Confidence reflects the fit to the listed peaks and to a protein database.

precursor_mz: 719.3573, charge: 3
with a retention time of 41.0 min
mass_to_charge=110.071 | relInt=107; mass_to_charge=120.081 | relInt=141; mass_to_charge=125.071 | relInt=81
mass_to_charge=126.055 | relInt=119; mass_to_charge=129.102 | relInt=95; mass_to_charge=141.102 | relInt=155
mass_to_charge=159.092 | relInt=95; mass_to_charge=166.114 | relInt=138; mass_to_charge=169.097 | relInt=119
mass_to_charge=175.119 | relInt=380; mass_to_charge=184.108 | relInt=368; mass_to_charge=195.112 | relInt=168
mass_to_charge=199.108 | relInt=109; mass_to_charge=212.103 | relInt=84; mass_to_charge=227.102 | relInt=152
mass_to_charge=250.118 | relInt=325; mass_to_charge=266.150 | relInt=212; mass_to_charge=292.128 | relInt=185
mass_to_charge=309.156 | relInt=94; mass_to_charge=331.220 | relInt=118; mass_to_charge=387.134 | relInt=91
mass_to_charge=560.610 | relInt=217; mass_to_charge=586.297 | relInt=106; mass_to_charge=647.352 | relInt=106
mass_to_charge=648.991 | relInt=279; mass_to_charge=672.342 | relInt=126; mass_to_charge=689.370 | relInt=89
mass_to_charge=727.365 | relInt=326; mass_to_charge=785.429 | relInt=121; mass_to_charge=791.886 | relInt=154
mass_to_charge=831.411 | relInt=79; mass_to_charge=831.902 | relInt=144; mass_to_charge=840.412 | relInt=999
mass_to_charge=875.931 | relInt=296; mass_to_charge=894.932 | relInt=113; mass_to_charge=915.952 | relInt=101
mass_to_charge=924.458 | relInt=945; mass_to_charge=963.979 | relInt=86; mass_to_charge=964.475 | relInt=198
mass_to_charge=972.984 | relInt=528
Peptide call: NPPPAPEC(+57.02)SGFSILSAAERR - 99%
Elemental formula: C92H146N28O30S; Calculated monoisotopic mass: 2155.0480 Da; Error: +0.9 ppm; Matched intensity: 85%; Backbone bonds with an ion: 10 of 19; Order taken from the database: N1-P2, S9-L14, S15-E18
Fragment assignments:
mass_to_charge=110.071 | relInt=107 | annotation=n/a; mass_to_charge=120.081 | relInt=141 | annotation=imm F; mass_to_charge=125.071 | relInt=81 | annotation=n/a
mass_to_charge=126.055 | relInt=119 | annotation=n/a; mass_to_charge=129.102 | relInt=95 | annotation=n/a; mass_to_charge=141.102 | relInt=155 | annotation=internal PA-CO
mass_to_charge=159.092 | relInt=95 | annotation=n/a; mass_to_charge=166.114 | relInt=138 | annotation=y2^2; mass_to_charge=169.097 | relInt=119 | annotation=internal PA
mass_to_charge=175.119 | relInt=380 | annotation=y1; mass_to_charge=184.108 | relInt=368 | annotation=a2; mass_to_charge=195.112 | relInt=168 | annotation=internal PP
mass_to_charge=199.108 | relInt=109 | annotation=internal PE-CO; mass_to_charge=212.103 | relInt=84 | annotation=b2; mass_to_charge=227.102 | relInt=152 | annotation=internal PE
mass_to_charge=250.118 | relInt=325 | annotation=n/a; mass_to_charge=266.150 | relInt=212 | annotation=internal PPA; mass_to_charge=292.128 | relInt=185 | annotation=b3-NH3
mass_to_charge=309.156 | relInt=94 | annotation=b3; mass_to_charge=331.220 | relInt=118 | annotation=y2; mass_to_charge=387.134 | relInt=91 | annotation=internal PEC(+57.02)
mass_to_charge=560.610 | relInt=217 | annotation=n/a; mass_to_charge=586.297 | relInt=106 | annotation=n/a; mass_to_charge=647.352 | relInt=106 | annotation=y12^2
mass_to_charge=648.991 | relInt=279 | annotation=y18^3; mass_to_charge=672.342 | relInt=126 | annotation=y6-NH3; mass_to_charge=689.370 | relInt=89 | annotation=y6
mass_to_charge=727.365 | relInt=326 | annotation=y13^2; mass_to_charge=785.429 | relInt=121 | annotation=y7-NH3; mass_to_charge=791.886 | relInt=154 | annotation=y14^2
mass_to_charge=831.411 | relInt=79 | annotation=y15-H2O^2; mass_to_charge=831.902 | relInt=144 | annotation=y15-NH3^2; mass_to_charge=840.412 | relInt=999 | annotation=y15^2
mass_to_charge=875.931 | relInt=296 | annotation=y16^2; mass_to_charge=894.932 | relInt=113 | annotation=n/a; mass_to_charge=915.952 | relInt=101 | annotation=y17-NH3^2
mass_to_charge=924.458 | relInt=945 | annotation=y17^2; mass_to_charge=963.979 | relInt=86 | annotation=y18-H2O^2; mass_to_charge=964.475 | relInt=198 | annotation=y18-NH3^2
mass_to_charge=972.984 | relInt=528 | annotation=y18^2

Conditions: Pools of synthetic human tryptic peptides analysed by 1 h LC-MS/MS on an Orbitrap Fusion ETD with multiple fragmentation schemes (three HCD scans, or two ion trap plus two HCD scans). Conditions of this sample: run type: standard. The data were collected using HCD fragmentation. Material: synthetic peptides.